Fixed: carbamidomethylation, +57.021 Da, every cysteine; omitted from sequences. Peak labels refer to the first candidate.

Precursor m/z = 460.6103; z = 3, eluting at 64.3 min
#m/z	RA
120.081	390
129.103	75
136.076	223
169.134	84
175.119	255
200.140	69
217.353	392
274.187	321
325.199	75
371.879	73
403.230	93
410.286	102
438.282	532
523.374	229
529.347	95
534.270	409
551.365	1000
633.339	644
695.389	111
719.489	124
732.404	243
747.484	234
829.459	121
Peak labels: 175.12 y1 +R, 274.19 y2 +V, 403.23 y3 +E, 534.27 y4 +M, 633.34 y5 +V, 732.40 y6 +V, 829.46 y7 +P, 325.20 b3 +RPA, 438.28 b4 +I, 551.37 b5 +L, 747.48 b7 +PV, 410.29 a4, 523.37 a5, 719.49 a7
Putative IDs:
1) RPAILPVVMEVR, high, 99%
Calculated mass: 1378.8119 Da
Precursor error: -2.0 ppm
Explained intensity: 74%
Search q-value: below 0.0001
Protein match: Ribonuclease J (rnj, A0AAX1K353)
Protein's organism: Streptococcus mutans
Stretches of unproven order: R1-A3

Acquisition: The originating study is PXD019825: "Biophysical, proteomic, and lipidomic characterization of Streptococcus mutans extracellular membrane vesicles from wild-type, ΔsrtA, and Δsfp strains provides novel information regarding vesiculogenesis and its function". The sample comes from Streptococcus mutans serotype C. Experimental condition: material: cytoplasmic membrane; medium: Terleckyj defined medium; genotype: sfp deletion. Peptides were generated by digestion with trypsin. Run on Q Exactive HF.